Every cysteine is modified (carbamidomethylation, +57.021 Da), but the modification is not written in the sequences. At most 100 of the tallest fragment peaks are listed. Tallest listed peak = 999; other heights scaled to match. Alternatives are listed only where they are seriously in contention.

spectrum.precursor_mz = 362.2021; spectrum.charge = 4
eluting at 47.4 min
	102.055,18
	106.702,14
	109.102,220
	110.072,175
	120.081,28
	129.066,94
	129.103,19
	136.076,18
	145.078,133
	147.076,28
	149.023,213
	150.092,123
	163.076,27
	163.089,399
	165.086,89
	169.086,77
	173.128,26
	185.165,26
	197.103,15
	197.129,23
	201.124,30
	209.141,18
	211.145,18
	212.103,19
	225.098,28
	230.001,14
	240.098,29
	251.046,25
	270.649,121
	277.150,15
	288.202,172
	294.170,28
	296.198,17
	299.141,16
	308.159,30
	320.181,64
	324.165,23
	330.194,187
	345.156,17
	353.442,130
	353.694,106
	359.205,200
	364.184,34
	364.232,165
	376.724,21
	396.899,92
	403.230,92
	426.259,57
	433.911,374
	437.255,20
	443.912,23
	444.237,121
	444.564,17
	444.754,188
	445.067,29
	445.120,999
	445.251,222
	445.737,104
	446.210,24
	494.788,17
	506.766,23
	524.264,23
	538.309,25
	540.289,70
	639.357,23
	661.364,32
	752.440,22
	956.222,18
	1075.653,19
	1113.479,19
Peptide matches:
1. EQLSHVLVHDIR (high)
Molecular formula: C63H104N20O19; Theoretical neutral mass: 1444.7787 Da; Intensity explained: 27%; Backbone bonds with an ion: 9 of 11; From protein: Ankyrin 3 (Ank3, A0ABK0M8U1); Observed mass: 1444.779 Da
Annotated peaks: 102.06: a(1) | 110.07: H immonium | 240.10: b(2)-18 | 270.65: y(4)^2 | 288.20: y(2) | 320.18: y(5)^2 | 324.17: int SHV | 330.19: y(8)^3 | 359.21: y(9)^3 | 376.72: y(6)^2 | 396.90: y(10)^3 | 403.23: y(3) | 426.26: y(7)^2 | 444.75: b(8)-18^2 | 494.79: y(8)^2 | 538.31: y(9)^2 | 540.29: y(4) | 639.36: y(5) | 752.44: y(6)

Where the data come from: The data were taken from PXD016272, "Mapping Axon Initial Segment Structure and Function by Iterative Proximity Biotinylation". In terms of species, the sample is from Rattus norvegicus. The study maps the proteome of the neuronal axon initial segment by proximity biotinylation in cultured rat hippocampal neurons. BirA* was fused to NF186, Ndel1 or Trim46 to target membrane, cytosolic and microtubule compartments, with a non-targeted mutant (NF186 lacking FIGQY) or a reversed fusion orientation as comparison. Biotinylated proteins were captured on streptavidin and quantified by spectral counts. Experimental condition: strain: Sprague-Dawley; material: primary hippocampal neurons; extract: streptavidin pull-down of biotinylated proteins. Protease for the digest: trypsin. The fragmentation method was HCD.